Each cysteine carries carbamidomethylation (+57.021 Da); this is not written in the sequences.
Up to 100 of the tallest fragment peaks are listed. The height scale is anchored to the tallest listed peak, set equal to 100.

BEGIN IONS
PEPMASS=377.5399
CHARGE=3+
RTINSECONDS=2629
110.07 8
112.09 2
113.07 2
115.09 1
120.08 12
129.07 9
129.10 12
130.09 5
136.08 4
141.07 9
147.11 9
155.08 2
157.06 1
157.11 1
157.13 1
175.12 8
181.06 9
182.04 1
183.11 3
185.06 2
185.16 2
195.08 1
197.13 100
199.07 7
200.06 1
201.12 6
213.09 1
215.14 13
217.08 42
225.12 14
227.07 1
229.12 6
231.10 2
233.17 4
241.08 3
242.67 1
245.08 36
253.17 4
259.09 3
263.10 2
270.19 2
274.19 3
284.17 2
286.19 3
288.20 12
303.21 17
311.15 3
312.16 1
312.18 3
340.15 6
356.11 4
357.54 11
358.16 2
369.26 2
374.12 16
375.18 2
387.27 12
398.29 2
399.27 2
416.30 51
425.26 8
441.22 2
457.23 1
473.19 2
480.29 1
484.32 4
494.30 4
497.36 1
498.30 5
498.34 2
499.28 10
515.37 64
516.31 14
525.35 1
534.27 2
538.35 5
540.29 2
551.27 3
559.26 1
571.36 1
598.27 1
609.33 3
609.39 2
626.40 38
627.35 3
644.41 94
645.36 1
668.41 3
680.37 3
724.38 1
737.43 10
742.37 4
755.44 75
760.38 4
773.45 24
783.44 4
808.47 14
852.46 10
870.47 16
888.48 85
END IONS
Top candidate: ELDEEVIRK
Match probability: 0.99
Modifications: none; Elemental formula: C48H83N13O18; Theoretical neutral mass: 1129.5979 Da; Explained intensity: 64%; Backbone bonds with an ion: 7 of 8; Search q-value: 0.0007; Residues the ladder does not order: E1-L2
Fragment matches: 112.09: Imm-R-17; 129.10: y(1)-18; 130.09: y(1)-17; 147.11: y(1); 201.12: int LD-28; 215.14: a(2); 217.08: int DE-28; 225.12: b(2)-18; 227.07: int DE-18; 229.12: int LD; 231.10: int EE-28; 241.08: int EE-18; 245.08: int DE; 259.09: int EE; 270.19: int IR; 286.19: y(2)-17; 303.21: y(2); 340.15: b(3)-18; 356.11: int DEE-18; 358.16: b(3); 369.26: int VIR; 374.12: int DEE; 398.29: y(3)-18; 399.27: y(3)-17; 416.30: y(3); 473.19: int DEEV; 497.36: y(4)-18; 498.30: int EVIR; 498.34: y(4)-17; 515.37: y(4); 626.40: y(5)-18; 644.41: y(5); 755.44: y(6)-18; 773.45: y(6); 870.47: y(7)-18; 888.48: y(7)

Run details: enzyme=trypsin. Instrument of acquisition: Orbitrap Exploris 480.